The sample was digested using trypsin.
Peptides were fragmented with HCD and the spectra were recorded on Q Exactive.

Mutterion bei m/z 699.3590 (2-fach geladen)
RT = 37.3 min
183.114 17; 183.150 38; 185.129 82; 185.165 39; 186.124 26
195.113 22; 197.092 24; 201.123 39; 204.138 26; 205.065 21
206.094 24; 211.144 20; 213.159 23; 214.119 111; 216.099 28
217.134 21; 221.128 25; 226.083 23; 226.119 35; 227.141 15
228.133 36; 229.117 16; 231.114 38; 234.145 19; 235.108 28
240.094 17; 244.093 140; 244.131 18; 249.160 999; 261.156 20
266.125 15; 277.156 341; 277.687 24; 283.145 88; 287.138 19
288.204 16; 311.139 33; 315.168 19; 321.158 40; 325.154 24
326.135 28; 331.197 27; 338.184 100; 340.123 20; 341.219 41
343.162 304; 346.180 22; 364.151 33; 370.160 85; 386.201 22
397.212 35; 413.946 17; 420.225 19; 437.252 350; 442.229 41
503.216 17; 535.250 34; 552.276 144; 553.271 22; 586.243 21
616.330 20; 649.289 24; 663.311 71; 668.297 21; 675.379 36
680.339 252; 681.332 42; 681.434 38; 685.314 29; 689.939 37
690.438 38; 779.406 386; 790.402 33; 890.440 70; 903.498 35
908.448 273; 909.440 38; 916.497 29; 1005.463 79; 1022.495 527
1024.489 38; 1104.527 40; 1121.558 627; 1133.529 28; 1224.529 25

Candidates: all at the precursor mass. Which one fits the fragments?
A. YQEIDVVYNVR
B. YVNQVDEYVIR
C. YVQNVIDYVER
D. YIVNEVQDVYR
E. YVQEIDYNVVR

Candidate D, YIVNEVQDVYR.

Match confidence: 99%
What each peak is: 185.165 -> IV-CO internal; 186.124 -> VN-CO internal; 201.123 -> EV-CO internal; 213.159 -> IV internal; 214.119 -> VN internal; 216.099 -> NE-CO internal; 226.083 -> NE-H2O internal; 228.133 -> VQ internal; 229.117 -> EV internal; 244.093 -> NE internal; 249.160 -> a2; 277.156 -> b2; 321.158 -> y2-NH3; 325.154 -> VNE-H2O internal; 338.184 -> y2; 343.162 -> VNE internal; 420.225 -> y3-NH3; 437.252 -> y3; 442.229 -> VNEV internal; 535.250 -> y4-NH3; 552.276 -> y4; 663.311 -> y5-NH3; 680.339 -> y5; 779.406 -> y6; 890.440 -> y7-H2O; 908.448 -> y7; 1005.463 -> y8-NH3; 1022.495 -> y8; 1104.527 -> y9-NH3; 1121.558 -> y9